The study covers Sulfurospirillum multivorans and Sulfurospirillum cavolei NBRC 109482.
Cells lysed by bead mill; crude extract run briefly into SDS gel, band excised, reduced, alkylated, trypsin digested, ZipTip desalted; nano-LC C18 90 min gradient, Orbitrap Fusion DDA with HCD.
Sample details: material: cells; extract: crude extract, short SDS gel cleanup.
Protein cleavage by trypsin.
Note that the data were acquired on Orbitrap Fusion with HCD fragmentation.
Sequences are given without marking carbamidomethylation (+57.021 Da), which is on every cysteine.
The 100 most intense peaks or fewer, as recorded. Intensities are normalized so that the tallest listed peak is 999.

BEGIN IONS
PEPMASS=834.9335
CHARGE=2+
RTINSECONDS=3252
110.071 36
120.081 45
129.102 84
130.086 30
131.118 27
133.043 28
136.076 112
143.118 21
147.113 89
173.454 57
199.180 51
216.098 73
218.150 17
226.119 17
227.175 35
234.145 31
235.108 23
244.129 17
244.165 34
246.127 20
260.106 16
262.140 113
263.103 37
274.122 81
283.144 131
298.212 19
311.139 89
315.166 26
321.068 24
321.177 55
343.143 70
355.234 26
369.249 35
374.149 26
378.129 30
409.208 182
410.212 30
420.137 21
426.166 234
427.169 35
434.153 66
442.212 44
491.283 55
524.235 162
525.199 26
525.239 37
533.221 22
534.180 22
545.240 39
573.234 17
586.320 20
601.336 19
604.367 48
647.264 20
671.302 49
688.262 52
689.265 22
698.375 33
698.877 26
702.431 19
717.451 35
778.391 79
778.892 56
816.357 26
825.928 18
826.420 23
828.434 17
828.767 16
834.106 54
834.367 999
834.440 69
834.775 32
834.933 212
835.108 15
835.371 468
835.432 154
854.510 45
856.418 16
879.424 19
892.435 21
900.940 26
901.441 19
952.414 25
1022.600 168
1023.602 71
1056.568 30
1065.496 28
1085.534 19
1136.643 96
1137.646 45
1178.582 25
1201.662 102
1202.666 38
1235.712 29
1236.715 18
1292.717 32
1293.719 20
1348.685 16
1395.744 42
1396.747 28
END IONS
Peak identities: imm(H) 110.071 | y1-H2O 129.102 | y1-NH3 130.086 | imm(C(cam)) 133.043 | y1 147.113 | y2 234.145 | a2 246.127 | b2 274.122 | y3 321.177 | int(CVN) 374.149 | int(CCV) 420.137 | b3 434.153 | y5 491.283 | b4 533.221 | int(CCVN) 534.180 | y6 604.367 | b5 647.264 | y13++ 698.375 | y13++ isotope 698.877 | y7 717.451 | y14++ 778.391 | y14++ isotope 778.892 | prec-H2O++ 825.928 | prec-NH3++ 826.420 | prec++ 834.933 | prec++ isotope 835.432 | y8 854.510 | b8 952.414 | y10 1022.600 | y10 isotope 1023.602 | b9 1065.496 | y11 1136.643 | y11 isotope 1137.646 | b10 1178.582 | y12 1235.712 | y12 isotope 1236.715 | b12 1348.685 | y13 1395.744 | y13 isotope 1396.747
Ranked matches:
  ICCVNPAHILGLSSK, probability 99%
Modifications: only the fixed ones
Precursor mass error: +2.2 ppm
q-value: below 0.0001
Protein: Dihydroorotase (SMUL_1401, A0AA86AMT9)
Position in protein: 345-359
Protein's organism: Sulfurospirillum multivorans
Precursor neutral mass: 1667.852 Da
Order not shown by the fragments: P6-A7, G11-L12